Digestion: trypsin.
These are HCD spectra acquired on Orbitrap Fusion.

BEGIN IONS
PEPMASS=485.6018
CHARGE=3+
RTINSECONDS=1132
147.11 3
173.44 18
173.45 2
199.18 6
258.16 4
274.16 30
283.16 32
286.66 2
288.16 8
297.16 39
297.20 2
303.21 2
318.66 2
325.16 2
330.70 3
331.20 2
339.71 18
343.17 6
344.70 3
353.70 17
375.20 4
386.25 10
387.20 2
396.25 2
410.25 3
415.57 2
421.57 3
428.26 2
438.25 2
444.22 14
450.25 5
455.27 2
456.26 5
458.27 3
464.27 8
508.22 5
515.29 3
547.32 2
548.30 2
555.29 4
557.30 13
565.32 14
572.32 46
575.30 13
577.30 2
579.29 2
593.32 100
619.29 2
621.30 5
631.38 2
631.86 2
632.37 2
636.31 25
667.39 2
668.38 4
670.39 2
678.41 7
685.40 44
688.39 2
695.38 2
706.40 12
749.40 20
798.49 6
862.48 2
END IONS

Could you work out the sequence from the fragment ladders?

The neutral mass is 1453.784 Da for the 3+ precursor at m/z 485.6018.

y ladder, starting at 19.018 for water plus a proton, read from the C-terminus:
y1 147.11: +128.09 = K
y2 303.21: +156.10 = R
y3 450.25: +147.04 = M(+15.99)
y4 579.29: +129.04 = E
y5 636.31: +57.02 = G
y6 749.40: +113.09 = L/I
y7 862.48: +113.08 = L/I
Delta (MH+ - last y): 592.31 = an unresolved gap

b series read N-terminus first; origin at a proton (1.007):
b ion 456.26: +455.25 = an unresolved gap
b ion 593.32: +137.06 = H
b ion 706.40: +113.08 = L/I

So far the sequence reads [455.25]HLLGEM[Oxidation]RK, with masses in place of the unread parts. L is written for L/I.

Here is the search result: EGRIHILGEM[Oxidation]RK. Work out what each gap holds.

- EGRI: calculated 455.249, observed 455.25
The peptide's calculated mass is 1453.782 Da.

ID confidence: 0.99
Fragment assignments: 147.11 y1; 303.21 y2; 450.25 y3; 579.29 y4; 636.31 y5; 318.66 y5^2; 749.40 y6; 375.20 y6^2; 862.48 y7; 456.26 b4; 593.32 b5; 297.16 b5^2; 706.40 b6; 353.70 b6^2; 410.25 b7^2; 386.25 y3-CH4SO; 515.29 y4-CH4SO; 572.32 y5-CH4SO; 619.29 y5-NH3; 286.66 y5-CH4SO^2; 685.40 y6-CH4SO; 798.49 y7-CH4SO; 548.30 y9-NH3^2; 325.16 b3-H2O; 438.25 b4-H2O; 575.30 b5-H2O; 288.16 b5-H2O^2; 688.39 b6-H2O; 344.70 b6-H2O^2; 428.26 a4; 565.32 a5; 678.41 a6; 464.27 p-CH4SO^3